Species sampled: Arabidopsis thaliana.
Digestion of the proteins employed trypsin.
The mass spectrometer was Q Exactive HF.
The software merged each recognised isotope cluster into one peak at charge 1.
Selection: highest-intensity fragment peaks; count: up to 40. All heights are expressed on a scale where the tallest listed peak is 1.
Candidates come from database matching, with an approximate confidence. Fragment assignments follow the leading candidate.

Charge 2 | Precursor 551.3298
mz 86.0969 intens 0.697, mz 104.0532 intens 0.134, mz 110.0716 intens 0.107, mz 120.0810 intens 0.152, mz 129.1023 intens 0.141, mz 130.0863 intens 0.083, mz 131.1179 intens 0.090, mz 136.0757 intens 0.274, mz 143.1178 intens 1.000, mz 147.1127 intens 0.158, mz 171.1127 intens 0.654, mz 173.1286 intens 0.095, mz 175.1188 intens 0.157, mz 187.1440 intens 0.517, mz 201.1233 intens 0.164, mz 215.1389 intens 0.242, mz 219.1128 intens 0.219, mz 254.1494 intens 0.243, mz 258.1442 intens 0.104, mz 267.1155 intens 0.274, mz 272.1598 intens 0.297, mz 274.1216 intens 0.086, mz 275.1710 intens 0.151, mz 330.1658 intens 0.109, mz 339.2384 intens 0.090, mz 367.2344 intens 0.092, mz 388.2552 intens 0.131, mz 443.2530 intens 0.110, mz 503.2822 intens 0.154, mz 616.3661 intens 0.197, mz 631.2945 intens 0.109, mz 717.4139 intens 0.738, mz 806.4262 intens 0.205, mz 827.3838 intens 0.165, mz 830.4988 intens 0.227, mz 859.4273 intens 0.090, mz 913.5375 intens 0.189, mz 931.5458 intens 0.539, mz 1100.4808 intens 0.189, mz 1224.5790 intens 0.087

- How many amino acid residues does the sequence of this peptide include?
  Length: 10 residues.

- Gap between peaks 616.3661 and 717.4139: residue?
  The step is 101.0478; threonine (T) has residue mass 101.0477 and matches it.

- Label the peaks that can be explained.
  147.1127 -> y1, 275.1710 -> y2, 388.2552 -> y3, 503.2822 -> y4, 616.3661 -> y5, 717.4139 -> y6, 830.4988 -> y7, 931.5458 -> y8, 171.1127 -> b2, 272.1598 -> b3, 129.1023 -> y1-H2O, 130.0863 -> y1-NH3, 258.1442 -> y2-NH3, 913.5375 -> y8-H2O, 254.1494 -> b3-H2O, 367.2344 -> b4-H2O, 143.1178 -> a2, 173.1286 -> VT-CO internal, 187.1440 -> TL-CO internal, 201.1233 -> VT internal, 215.1389 -> TL internal, 330.1658 -> TLD internal, 443.2530 -> LTLD internal, 86.0969 -> immonium L/I

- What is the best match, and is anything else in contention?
  AVTLTLDIQK
Conf.: confident
Not ruled out: none in contention

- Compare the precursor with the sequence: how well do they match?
  Using the theoretical m/z of 551.3293, one obtains an error of +0.8 ppm.

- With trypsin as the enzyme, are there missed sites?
  Missed sites: 0.